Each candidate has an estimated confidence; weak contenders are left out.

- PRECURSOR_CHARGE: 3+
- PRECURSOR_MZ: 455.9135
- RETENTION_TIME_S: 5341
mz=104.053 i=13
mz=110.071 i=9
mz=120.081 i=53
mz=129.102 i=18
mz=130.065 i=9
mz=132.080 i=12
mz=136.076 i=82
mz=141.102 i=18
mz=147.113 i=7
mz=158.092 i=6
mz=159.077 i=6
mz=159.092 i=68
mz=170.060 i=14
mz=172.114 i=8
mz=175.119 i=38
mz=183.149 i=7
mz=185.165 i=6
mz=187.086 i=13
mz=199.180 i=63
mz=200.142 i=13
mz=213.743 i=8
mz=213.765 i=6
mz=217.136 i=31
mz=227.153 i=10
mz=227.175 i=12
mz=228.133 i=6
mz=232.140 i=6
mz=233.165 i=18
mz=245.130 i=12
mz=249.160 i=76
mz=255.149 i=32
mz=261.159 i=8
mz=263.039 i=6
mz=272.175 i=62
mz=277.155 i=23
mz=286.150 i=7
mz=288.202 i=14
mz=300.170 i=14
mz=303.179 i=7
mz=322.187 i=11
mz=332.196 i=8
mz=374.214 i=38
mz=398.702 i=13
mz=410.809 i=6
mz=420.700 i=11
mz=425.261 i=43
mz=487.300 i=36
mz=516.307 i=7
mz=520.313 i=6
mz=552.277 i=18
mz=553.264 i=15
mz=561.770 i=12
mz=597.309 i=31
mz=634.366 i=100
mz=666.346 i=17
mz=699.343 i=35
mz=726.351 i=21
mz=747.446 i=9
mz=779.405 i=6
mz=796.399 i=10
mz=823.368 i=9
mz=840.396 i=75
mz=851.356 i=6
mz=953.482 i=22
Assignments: 175.12: y1 +R; 288.20: y2 +L; 425.26: y3 +H; 597.31: y5 +GD; 726.35: y6 +E; 840.40: y7 +N; 420.70: y7++; 953.48: y8 +I; 227.18: b2 +LL; 158.09: y1-NH3; 823.37: y7-NH3; 561.77: y9-NH3++; 199.18: a2; 110.07: immonium H; 159.09: immonium W
Best hit: LLWINEGDHLR
Conf.: firm
Close rivals: none in contention
PTMs: none; Chemical formula: C62H96N18O17; Calculated mass: 1364.7201 Da; Precursor mass error: -1.0 ppm; Matched intensity: 31%; Bond coverage: 8 of 10; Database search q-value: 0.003; Termini: one end was not made by the enzyme; Order not shown by the fragments: G7-D8

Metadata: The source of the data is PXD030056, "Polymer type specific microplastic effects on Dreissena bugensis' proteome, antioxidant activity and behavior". Derived from Dreissena rostriformis bugensis. Sample conditions: material: digestive gland. Proteins were digested with trypsin. The instrument in this experiment was Q Exactive HF-X.